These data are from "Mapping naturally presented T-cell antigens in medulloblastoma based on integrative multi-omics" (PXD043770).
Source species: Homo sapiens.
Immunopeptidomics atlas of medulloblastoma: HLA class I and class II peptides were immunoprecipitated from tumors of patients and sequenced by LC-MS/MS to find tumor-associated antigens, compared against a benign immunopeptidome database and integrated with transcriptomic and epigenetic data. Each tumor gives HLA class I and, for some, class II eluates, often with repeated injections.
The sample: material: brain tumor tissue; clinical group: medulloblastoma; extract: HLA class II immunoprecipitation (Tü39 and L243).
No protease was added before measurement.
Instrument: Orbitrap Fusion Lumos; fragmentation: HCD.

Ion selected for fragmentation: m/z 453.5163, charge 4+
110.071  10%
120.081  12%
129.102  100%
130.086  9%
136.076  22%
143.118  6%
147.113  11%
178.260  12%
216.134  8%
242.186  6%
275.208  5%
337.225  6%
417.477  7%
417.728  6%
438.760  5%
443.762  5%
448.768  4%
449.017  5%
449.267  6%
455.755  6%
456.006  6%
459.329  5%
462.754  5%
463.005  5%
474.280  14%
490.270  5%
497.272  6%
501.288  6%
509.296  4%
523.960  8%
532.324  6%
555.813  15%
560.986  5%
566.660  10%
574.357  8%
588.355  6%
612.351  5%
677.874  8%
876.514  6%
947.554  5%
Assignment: LKSKMIYASSKDAIKK, confident
Mods: none
Elemental formula: C81H143N21O23S
Theoretical neutral mass: 1810.0386 Da
Error: -1.4 ppm
Bond coverage: 11 of 15
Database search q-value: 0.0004
Residues whose order the peaks leave open: S3-K4, S9-K11, A13-I14
Annotation:
y1-H2O+ 129.102
y1-NH3+ 130.086
Imm-Y 136.076
y1+ 147.113
int(KS) 216.134
b2+ 242.186
y2+ 275.208
y8++ 438.760
parent-H2O++++ 449.017
parent-H2O++++ isotope 449.267
y4+ 459.329
y9++ 474.280
y14+++ 523.960
y10++ 555.813
y15+++ 566.660
y5+ 574.357
b5+ 588.355
y11++ 612.351
y12++ 677.874
y8+ 876.514
y9+ 947.554